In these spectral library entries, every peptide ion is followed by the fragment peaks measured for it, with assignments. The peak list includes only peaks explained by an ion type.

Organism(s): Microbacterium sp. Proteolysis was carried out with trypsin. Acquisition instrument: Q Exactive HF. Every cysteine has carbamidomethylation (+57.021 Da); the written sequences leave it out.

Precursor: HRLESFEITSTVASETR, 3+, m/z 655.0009
158.092/7 [y1-NH3]
159.077/2 [int. AS]
161.092/8 [int. TS-CO]
171.076/14 [int. TS-H2O]
171.113/3 [int. VA]
173.128/25 [int. TV-CO]
175.119/20 [y1]
187.144/2 [int. IT-CO]
189.087/9 [int. TS]
197.129/8 [int. IT-H2O]
201.123/13 [int. TV]
215.140/12 [int. IT]
259.139/11 [y2-NH3]
272.158/2 [int. TVA]
276.166/42 [y2]
277.143/2 [b2-NH3]
294.168/8 [b2]
405.210/6 [y3]
450.219/11 [b7++]
492.241/40 [y4]
506.765/2 [b8++]
536.293/10 [b4]
545.269/6 [y5-H2O]
546.254/3 [y5-NH3]
563.277/98 [y5]
605.316/6 [b5-H2O]
623.326/8 [b5]
662.348/50 [y6]
742.400/7 [a6]
745.378/2 [y7-H2O]
763.393/46 [y7]
770.396/16 [b6]
850.425/65 [y8]
871.436/15 [a7]
899.436/100 [b7]
933.470/2 [y9-H2O]
951.474/52 [y9]
984.528/8 [a8]
1012.523/23 [b8]
1064.562/10 [y10]
1095.555/3 [b9-H2O]
1113.566/2 [b9]
1114.575/2 [b9 iso1]
1182.590/2 [b10-H2O]
Conf.: 0.99

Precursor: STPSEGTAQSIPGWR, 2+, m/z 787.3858
157.098/14 [int. PS-CO]
175.119/17 [y1]
185.092/11 [int. PS]
296.125/14 [int. PSE-H2O]
314.137/15 [int. PSE]
515.275/100 [y4]
843.447/20 [y7]
1072.555/51 [y10]
1201.581/16 [y11]
1288.635/13 [y12]
Conf.: 0.98

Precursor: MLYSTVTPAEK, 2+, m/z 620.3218
86.097/87 [imm. L/I]
102.055/4 [imm. E]
104.053/27 [imm. M]
129.103/14 [y1-H2O]
136.076/64 [imm. Y]
147.114/6 [y1]
201.123/4 [int. TV]
217.137/100 [a2]
245.132/35 [b2]
251.103/4 [int. YS]
276.158/4 [y2]
288.154/3 [int. STV]
298.141/5 [int. PAE]
444.246/42 [y4]
545.291/15 [y5]
644.369/5 [y6]
745.410/12 [y7]
832.444/25 [y8]
995.499/30 [y9]
Conf.: 0.90

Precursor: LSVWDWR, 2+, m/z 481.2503
72.081/62 [imm. V]
86.097/100 [imm. L/I]
159.091/4 [imm. W]
173.128/16 [a2]
175.119/5 [y1]
201.123/18 [b2]
282.180/4 [b3-H2O]
361.198/57 [y2]
476.225/5 [y3]
662.302/12 [y4]
761.371/5 [y5]
848.405/4 [y6]
Conf.: 0.99

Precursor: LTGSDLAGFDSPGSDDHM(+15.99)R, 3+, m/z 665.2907
175.119/44 [y1]
187.144/100 [a2]
197.128/30 [b2-H2O]
215.139/64 [b2]
242.076/21 [int. GSD-H2O]
254.150/20 [b3-H2O]
260.087/23 [int. GSD]
320.124/16 [int. GFD]
322.151/8 [y2]
361.136/26 [int. TGSD]
391.161/16 [int. AGFD]
395.216/20 [y3-CH4SO]
407.155/15 [int. GFDS]
456.208/13 [b5-H2O]
459.213/28 [y3]
474.220/18 [b5]
574.238/15 [y4]
769.320/19 [y7-CH4SO]
776.297/14 [y6]
833.321/25 [y7]
866.377/52 [y8-CH4SO]
930.375/82 [y8]
953.404/21 [y9-CH4SO]
1017.405/34 [y9]
1068.441/27 [y10-CH4SO]
1132.442/25 [y10]
1336.527/30 [y12]
1343.556/8 [y13-CH4SO]
1407.553/7 [y13]
Conf.: 0.99